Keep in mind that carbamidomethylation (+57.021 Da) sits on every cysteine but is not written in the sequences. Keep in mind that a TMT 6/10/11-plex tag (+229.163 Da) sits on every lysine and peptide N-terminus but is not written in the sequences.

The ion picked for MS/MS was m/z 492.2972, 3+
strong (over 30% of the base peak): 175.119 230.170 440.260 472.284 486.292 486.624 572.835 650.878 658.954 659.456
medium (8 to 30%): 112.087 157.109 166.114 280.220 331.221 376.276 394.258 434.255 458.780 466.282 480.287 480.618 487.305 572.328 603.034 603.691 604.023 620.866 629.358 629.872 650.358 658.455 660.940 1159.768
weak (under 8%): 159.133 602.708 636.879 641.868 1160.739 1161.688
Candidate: KAEELDRR
Confidence: near certain
PTMs: only the fixed ones
Formula: C57[13C]8H113N17[15N]2O19
Precursor mass error: +1.9 ppm
Explained intensity: 50%
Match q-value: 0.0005
Observed mass: 1473.870 Da
Order taken from the database: K1-E3, L5-D6
Ions assigned: imm(R-17) (112.087); y1-18 (157.109); y2^2+ (166.114); y1 (175.119); cleaved tag (230.170); y2 (331.221); b3^2+ (394.258); b4^2+ (458.780); parent-18^3+ (486.292); parent-17^3+ (486.624); b6^2+ (572.835)

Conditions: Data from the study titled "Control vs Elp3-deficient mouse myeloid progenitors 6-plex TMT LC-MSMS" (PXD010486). The biological source of the sample is Mus musculus. Experimental condition: material: bone marrow myeloid progenitor cells (Lineage- Sca1- Kit+); genotypes mixed: control (Elp3 floxed) and Elp3-deficient (Elp3 floxed vav-iCre), 3 each. Cleaved with trypsin. Source instrument: Q Exactive.